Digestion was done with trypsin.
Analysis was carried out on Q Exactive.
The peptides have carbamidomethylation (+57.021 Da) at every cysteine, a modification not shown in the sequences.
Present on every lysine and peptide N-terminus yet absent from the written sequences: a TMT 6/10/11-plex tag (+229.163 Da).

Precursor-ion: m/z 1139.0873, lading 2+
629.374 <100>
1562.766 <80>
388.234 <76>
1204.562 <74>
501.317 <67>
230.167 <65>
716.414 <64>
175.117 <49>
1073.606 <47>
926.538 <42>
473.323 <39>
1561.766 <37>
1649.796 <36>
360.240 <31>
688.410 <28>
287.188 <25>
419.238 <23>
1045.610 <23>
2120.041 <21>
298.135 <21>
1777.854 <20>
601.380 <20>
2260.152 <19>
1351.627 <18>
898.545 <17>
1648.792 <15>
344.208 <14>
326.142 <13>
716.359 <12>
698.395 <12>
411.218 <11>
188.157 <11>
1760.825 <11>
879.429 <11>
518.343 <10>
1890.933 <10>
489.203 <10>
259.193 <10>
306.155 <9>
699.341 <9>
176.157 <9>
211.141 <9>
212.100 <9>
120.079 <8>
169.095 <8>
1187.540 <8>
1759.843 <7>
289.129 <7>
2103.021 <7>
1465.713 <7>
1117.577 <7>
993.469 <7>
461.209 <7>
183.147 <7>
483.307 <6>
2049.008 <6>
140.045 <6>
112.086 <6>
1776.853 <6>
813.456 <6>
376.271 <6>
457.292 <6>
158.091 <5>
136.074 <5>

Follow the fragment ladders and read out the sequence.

The precursor ion at m/z 1139.0873 carries charge 2+, so its neutral mass is 2276.160 Da.

Reading the y ions from the C-terminus, with water plus a proton (19.018) as the start:
y1 175.117: +156.099 = R
y2 306.155: +131.038 = M
y3 419.238: +113.083 = L/I
y? 879.429: +460.191 = a gap (residues unknown)
y? 993.469: +114.040 = N
y? 1204.562: +211.093 = a gap (could be N + P, in either order)
y? 1351.627: +147.065 = F
y? 1561.766: +210.139 = a gap (could be L/I + P, in either order)
y? 1648.792: +87.026 = S
y? 1776.853: +128.061 = Q
Subtract the last y ion from the whole peptide (MH+): 500.31 = a gap (residues unknown)

The b-ion series, read from the N-terminus, with a start of 1.007 (one proton):
b1 287.188: +286.181 = G with the terminal +229.16
b2 388.234: +101.046 = T
b3 501.317: +113.083 = L/I
b4 629.374: +128.057 = Q
b6 813.456: +184.082 = a gap (could be P + S, in either order)
b7 926.538: +113.082 = L/I
b8 1073.606: +147.068 = F

From b 813.456, y 1561.766 and the neutral mass: 97.05 = P

That gives GTLQSPLF[211.093]N[460.191]LMR; these steps do not settle the rest. I and L are not distinguished.

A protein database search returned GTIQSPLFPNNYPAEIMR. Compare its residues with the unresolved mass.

- PN: calculated 211.096, observed 211.093
- YPAE: calculated 460.196, observed 460.191
The whole peptide comes to 2276.183 Da, against 2276.160 measured.

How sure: 99%
Ion assignments: 112.086 is immonium R-NH3, 120.079 is immonium F, 136.074 is immonium Y, 158.091 is y1-NH3, 169.095 is PA internal, 175.117 is y1, 183.147 is PL-CO internal, 211.141 is PL internal, 212.100 is PN internal, 230.167 is intact tag, 259.193 is a1, 287.188 is b1, 289.129 is y2-NH3, 298.135 is PAE internal, 306.155 is y2, 326.142 is PNN internal, 360.240 is a2, 388.234 is b2, 411.218 is PAEI internal, 419.238 is y3, 473.323 is a3, 483.307 is b3-H2O, 489.203 is PNNY internal, 501.317 is b3, 601.380 is a4, 629.374 is b4, 698.395 is b5-H2O, 699.341 is y6-NH3, 813.456 is b6, 879.429 is y7, 898.545 is a7, 926.538 is b7, 993.469 is y8, 1045.610 is a8, 1073.606 is b8, 1187.540 is y10-NH3, 1204.562 is y10, 1351.627 is y11, 1561.766 is y13, 1648.792 is y14, 1776.853 is y15